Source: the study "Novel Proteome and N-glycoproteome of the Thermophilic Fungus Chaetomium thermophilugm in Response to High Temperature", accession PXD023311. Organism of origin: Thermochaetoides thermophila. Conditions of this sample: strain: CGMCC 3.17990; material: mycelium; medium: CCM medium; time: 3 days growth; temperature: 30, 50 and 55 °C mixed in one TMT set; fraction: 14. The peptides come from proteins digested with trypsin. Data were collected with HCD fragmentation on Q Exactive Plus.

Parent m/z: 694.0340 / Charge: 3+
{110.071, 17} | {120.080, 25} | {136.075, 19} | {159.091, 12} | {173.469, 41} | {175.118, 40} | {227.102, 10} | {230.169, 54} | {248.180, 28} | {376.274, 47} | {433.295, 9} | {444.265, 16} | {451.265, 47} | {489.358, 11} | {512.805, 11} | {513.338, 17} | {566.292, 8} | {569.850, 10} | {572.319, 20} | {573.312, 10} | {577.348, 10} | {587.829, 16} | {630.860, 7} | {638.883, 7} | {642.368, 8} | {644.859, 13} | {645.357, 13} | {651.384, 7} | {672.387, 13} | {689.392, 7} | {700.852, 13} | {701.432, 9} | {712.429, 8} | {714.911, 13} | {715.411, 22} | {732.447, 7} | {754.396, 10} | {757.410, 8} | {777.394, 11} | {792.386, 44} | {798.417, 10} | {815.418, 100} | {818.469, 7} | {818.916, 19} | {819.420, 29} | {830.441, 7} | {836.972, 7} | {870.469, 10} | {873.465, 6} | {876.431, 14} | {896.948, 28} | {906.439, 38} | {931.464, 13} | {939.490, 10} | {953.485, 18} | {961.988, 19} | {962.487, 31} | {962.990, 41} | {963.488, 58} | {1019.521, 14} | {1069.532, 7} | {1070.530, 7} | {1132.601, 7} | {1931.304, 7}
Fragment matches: [(175.118, "y1"), (451.265, "y3"), (566.292, "y4"), (792.386, "y6"), (587.829, "y9 2+"), (754.396, "y12 2+"), (818.916, "y13 2+"), (876.431, "y14 2+"), (444.265, "b2"), (573.312, "b3"), (777.394, "b5"), (906.439, "b6"), (1019.521, "b7"), (1132.601, "b8"), (644.859, "b9 2+"), (815.418, "b12 2+"), (896.948, "b13 2+"), (953.485, "b14 2+"), (931.464, "y7-NH3"), (227.102, "internal PE"), (120.080, "imm. F"), (136.075, "imm. Y"), (230.169, "whole tag"), (645.357, "b9 2+ isotope"), (819.420, "y13 2+ isotope")]
Match: [TMT6plex]-VDEFGELIRPEDYLR, probability 0.99
Mods: a TMT 6/10/11-plex tag on the N-terminus
Molecular formula: C91[13C]4H147N22[15N]O29
Calculated monoisotopic mass: 2079.0840 Da
Explained intensity: 51%
Bond coverage: 12 of 14
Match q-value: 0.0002
Observed mass: 2079.080 Da
Order not fixed by the main ion series: F4-G5, P10-E11